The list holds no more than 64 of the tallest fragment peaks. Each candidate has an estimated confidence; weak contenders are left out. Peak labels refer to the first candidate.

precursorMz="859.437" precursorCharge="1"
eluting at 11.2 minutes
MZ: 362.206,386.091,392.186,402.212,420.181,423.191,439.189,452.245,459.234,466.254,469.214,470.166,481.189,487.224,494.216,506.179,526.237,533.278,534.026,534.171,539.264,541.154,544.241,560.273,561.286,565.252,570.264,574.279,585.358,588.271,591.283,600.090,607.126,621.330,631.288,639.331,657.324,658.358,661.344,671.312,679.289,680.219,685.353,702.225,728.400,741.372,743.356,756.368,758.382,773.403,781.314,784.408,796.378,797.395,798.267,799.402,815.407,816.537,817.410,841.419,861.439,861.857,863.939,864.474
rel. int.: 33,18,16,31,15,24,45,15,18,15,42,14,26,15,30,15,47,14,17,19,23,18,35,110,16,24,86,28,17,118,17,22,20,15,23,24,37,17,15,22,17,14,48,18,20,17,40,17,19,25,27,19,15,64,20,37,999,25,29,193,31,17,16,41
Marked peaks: y5+ = 533.278, y7+ +AG = 661.344, y8+ +P = 758.382, b7+ = 588.271, b8+ +P = 685.353, y4-NH3+ = 459.234, y8-NH3+ = 741.372, b6-H2O+ = 423.191, b7-H2O+ = 570.264, a7+ = 560.273, a8+ = 657.324, parent-H2O+ = 841.419, a7+ isotope = 561.286
Peptide: TPAGGGFPR (confidence 0.99)
Elemental formula: C38H58N12O11 | Monoisotopic mass: 858.4348 Da | Bond coverage: 5 of 8 | Source protein: mRNA decay activator protein ZFP36L1 (ZFP36L1, Q07352) | Position in protein: 43-51 | Observed mass: 858.430 Da | Order not shown by the fragments: A3-G4, G5-F7

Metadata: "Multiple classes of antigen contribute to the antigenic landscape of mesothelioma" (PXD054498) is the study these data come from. Sample from Homo sapiens. The peptides were analyzed without enzymatic digestion. Run on Bruker Daltonics timsTOF series.